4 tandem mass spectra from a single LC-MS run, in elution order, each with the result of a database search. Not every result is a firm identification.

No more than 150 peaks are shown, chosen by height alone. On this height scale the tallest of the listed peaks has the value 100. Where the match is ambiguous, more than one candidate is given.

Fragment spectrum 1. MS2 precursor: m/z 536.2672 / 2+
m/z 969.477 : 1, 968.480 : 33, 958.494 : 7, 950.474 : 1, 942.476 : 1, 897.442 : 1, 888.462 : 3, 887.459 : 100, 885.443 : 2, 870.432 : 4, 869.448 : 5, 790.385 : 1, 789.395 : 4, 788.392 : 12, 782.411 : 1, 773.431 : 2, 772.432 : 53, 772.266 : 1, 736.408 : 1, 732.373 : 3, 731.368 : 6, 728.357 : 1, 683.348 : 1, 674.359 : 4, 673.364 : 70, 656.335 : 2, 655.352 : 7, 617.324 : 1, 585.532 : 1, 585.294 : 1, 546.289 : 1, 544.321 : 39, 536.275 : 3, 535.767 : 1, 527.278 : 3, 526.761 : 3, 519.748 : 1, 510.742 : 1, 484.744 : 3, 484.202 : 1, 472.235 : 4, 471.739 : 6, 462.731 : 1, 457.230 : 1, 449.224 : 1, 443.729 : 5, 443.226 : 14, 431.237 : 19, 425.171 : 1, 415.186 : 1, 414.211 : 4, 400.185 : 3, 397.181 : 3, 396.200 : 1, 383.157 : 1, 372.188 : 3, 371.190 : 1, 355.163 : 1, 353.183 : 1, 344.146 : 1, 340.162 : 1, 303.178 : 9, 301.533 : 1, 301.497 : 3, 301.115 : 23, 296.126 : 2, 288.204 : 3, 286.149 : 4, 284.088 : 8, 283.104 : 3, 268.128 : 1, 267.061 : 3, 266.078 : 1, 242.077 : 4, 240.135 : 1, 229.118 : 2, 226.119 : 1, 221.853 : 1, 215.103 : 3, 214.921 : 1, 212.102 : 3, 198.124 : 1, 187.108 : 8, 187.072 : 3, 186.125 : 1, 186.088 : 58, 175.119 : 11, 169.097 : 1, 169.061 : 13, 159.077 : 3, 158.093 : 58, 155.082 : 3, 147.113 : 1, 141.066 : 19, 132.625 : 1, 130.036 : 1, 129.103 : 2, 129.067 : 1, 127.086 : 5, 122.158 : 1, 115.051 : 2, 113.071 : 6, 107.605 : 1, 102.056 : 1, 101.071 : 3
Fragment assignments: 158.093 = a3, 186.088 = b3, 443.226 = y9^2+, 788.392 = y8, 175.119 = y1, 731.368 = y7, 471.739 = y10^2+, 443.729 = y9^2+ iso1, 789.395 = y8 iso1, 526.761 = precursor-18^2+, 288.204 = y2, 397.181 = b6, 101.071 = a2, 732.373 = y7 iso1, 212.102 = internal GPG, 885.443 = y9, 656.335 = y6-18, 340.162 = b5, 462.731 = y10-18^2+, 129.067 = b2, 546.289 = y4, 535.767 = precursor^2+, 617.324 = y5, 102.056 = E immonium, 942.476 = y10, 226.119 = internal AGP
Assignment: GAGPGGGAEELR with an M+1 precursor
Reliability: 95%
Not ruled out: none in contention
Modifications: none
Share of listed intensity explained: 28%

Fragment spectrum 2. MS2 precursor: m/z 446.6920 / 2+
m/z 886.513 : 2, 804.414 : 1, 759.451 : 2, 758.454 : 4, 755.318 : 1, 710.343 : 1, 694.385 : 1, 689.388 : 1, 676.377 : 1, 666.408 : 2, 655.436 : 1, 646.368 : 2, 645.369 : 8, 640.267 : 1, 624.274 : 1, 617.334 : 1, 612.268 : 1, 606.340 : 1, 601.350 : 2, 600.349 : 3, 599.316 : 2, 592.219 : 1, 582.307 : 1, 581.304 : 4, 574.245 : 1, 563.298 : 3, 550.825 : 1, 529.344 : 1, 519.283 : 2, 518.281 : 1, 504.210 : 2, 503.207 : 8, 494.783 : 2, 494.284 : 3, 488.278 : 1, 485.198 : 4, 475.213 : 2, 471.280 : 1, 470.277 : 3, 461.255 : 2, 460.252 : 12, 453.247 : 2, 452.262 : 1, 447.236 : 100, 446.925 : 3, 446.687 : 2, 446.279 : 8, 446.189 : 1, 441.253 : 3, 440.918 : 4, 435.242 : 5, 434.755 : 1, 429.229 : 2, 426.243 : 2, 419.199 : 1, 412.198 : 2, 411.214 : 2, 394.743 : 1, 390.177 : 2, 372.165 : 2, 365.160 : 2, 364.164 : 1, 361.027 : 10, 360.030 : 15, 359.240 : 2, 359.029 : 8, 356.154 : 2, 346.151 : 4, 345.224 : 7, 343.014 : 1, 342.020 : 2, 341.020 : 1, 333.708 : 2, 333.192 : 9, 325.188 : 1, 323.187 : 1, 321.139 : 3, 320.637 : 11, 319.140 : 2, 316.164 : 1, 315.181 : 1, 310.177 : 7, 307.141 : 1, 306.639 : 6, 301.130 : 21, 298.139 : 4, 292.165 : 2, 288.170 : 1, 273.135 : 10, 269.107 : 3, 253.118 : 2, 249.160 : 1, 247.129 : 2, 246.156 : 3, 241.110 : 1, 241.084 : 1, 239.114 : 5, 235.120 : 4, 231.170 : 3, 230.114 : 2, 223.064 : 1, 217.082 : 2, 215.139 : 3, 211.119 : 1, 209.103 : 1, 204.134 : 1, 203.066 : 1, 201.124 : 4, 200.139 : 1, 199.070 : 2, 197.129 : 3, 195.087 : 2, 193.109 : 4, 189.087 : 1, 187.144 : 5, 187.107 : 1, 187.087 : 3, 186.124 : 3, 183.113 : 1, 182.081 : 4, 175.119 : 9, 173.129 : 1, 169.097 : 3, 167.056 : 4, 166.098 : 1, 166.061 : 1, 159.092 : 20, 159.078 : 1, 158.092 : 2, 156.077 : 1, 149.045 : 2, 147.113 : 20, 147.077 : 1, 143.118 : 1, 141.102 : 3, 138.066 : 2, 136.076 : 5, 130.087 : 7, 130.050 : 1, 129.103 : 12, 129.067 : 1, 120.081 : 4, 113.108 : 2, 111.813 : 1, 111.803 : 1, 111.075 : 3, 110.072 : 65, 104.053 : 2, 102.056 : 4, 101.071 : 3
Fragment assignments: nothing assigned
Assignment: unidentified

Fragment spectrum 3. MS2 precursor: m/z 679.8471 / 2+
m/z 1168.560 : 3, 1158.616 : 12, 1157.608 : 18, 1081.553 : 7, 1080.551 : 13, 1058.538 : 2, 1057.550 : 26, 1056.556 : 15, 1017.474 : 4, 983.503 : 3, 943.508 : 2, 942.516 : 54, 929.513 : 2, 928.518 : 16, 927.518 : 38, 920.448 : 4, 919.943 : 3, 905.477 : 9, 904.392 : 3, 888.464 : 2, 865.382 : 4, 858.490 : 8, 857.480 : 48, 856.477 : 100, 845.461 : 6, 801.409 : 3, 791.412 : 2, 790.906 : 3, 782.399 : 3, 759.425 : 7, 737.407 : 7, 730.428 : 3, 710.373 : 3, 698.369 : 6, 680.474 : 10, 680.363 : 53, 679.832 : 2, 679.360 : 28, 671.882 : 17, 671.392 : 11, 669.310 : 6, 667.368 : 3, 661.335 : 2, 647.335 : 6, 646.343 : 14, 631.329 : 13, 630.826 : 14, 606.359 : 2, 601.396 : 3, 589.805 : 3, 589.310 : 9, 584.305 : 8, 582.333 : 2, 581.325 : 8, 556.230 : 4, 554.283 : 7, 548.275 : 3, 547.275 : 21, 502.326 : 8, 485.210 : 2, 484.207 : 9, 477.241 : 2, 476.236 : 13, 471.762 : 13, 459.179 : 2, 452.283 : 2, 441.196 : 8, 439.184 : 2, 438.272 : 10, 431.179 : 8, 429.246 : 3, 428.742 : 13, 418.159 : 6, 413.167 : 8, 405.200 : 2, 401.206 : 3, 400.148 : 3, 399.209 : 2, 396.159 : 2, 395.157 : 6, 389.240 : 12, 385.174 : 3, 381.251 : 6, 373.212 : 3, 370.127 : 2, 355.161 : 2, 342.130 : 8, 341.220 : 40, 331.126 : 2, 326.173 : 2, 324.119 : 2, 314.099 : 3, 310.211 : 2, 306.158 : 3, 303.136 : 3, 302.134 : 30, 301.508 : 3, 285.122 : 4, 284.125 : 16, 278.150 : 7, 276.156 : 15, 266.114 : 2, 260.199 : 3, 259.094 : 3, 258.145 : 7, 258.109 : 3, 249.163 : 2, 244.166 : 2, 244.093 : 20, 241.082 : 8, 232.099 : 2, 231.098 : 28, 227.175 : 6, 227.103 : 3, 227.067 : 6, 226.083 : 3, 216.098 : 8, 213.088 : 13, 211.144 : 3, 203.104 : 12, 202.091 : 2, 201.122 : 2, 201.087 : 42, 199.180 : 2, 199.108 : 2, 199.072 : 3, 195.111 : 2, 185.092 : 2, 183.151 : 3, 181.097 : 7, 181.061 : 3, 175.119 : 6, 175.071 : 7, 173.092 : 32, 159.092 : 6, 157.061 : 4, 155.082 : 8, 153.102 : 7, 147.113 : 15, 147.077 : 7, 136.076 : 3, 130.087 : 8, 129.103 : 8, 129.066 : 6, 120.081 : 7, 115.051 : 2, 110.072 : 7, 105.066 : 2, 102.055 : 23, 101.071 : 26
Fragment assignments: 856.477 = y8, 857.480 = y8 iso1, 201.087 = b2, 927.518 = y9, 173.092 = a2, 302.134 = b3, 1057.550 = y10 iso1, 102.055 = E immonium, 547.275 = y5, 1157.608 = y11, 928.518 = y9 iso1, 284.125 = b3-18, 276.156 = y2, 147.113 = y1, 1056.556 = y10, 646.343 = y6, 428.742 = y8^2+, 476.236 = y4, 1158.616 = y11 iso1, 484.207 = b5-18, 413.167 = b4-18, 431.179 = b4, 129.103 = y1-18, 858.490 = y8 iso2, 130.087 = y1-17, 258.145 = y2-18, 759.425 = y7, 381.251 = internal APLV, 429.246 = y8^2+ iso1, 548.275 = y5 iso1, 303.136 = b3 iso1, 485.210 = b5-18 iso1, 405.200 = y3, 477.241 = y4 iso1, 202.091 = b2 iso1, 310.211 = internal PLV
Assignment: AETEAPLVAAEEK with an M+1 precursor
Reliability: 99%
Not ruled out: none in contention
Modifications: none
Share of listed intensity explained: 43%

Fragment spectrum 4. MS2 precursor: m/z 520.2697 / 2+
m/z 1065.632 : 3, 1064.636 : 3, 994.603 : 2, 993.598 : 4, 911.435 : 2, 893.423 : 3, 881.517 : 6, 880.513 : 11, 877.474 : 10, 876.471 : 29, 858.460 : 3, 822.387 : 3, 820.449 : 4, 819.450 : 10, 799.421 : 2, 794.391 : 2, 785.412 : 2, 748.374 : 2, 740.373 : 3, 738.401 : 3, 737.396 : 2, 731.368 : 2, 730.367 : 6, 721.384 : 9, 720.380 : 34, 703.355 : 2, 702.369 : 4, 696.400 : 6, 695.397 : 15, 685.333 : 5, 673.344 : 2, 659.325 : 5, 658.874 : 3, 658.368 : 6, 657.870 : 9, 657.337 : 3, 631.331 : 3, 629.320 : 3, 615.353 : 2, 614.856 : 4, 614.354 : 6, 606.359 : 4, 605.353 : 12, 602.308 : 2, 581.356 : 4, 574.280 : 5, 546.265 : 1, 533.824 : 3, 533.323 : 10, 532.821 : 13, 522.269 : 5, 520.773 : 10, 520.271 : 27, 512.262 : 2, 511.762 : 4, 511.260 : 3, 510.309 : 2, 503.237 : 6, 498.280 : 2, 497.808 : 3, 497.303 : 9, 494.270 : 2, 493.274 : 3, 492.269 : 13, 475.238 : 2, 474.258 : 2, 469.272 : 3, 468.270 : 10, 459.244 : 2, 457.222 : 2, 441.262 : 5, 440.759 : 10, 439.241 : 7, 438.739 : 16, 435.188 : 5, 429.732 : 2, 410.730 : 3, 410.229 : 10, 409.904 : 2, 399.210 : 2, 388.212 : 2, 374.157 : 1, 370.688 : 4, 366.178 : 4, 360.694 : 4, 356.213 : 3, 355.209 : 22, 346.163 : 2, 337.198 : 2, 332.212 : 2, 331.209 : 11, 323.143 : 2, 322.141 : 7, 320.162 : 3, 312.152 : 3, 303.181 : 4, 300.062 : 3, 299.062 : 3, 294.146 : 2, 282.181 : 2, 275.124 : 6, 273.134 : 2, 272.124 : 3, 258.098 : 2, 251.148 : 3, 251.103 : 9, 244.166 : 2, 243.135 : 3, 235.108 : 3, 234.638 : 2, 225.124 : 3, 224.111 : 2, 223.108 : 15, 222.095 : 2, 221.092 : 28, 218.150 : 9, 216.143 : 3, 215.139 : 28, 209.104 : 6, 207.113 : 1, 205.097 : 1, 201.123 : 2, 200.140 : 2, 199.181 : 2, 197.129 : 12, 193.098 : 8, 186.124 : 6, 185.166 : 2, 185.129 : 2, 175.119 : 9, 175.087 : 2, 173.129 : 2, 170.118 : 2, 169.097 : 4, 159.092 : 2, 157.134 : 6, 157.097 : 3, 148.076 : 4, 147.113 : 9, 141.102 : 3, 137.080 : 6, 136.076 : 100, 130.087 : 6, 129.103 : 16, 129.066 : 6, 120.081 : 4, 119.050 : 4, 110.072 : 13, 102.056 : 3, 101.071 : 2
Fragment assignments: 136.076 = Y immonium, 720.380 = y6, 876.471 = y8, 221.092 = b2, 520.271 = precursor^2+, 355.209 = y3, 438.739 = y8^2+, 129.103 = y1-18, 492.269 = y4, 110.072 = H immonium, 605.353 = y5, 819.450 = y7, 410.229 = y7^2+, 877.474 = y8 iso1, 520.773 = precursor^2+ iso1, 147.113 = y1, 721.384 = y6 iso1, 218.150 = y2, 193.098 = a2, 439.241 = y8^2+ iso1, 209.104 = internal HA, 130.087 = y1-17, 137.080 = Y immonium iso1, 275.124 = internal HH, 503.237 = internal DLHH, 685.333 = b6, 435.188 = b4, 702.369 = y6-18, 820.449 = y7 iso1, 511.762 = precursor-17^2+, 360.694 = y6^2+, 606.359 = y5 iso1, 366.178 = internal DLH, 303.181 = y5^2+, 320.162 = b3, 511.260 = precursor-18^2+, 272.124 = internal GVD, 410.730 = y7^2+ iso1, 157.097 = internal GV, 657.337 = a6, 858.460 = y8-18, 493.274 = y4 iso1, 822.387 = b7, 356.213 = y3 iso1, 893.423 = b8, 337.198 = y3-18, 475.238 = y4-17, 512.262 = precursor-17^2+ iso1, 388.212 = internal LHH, 200.140 = y2-18, 794.391 = a7, 703.355 = y6-17, 222.095 = b2 iso1, 201.123 = y2-17, 429.732 = y8-18^2+, 346.163 = internal HHA, 459.244 = internal LHHA, 474.258 = y4-18
Assignment: YGVDLHHAK
Reliability: 99%
Not ruled out: none in contention
Modifications: none
Share of listed intensity explained: 56%

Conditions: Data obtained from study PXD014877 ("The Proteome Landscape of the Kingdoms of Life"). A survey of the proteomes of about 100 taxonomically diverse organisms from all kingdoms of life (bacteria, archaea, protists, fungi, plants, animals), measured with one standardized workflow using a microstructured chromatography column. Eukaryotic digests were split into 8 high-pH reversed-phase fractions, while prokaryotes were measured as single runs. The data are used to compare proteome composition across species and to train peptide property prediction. Sample conditions: organism: Gallus gallus; fraction: high-pH fraction 7. The digesting enzyme was trypsin. MS2 spectra: HCD, acquired on Q Exactive.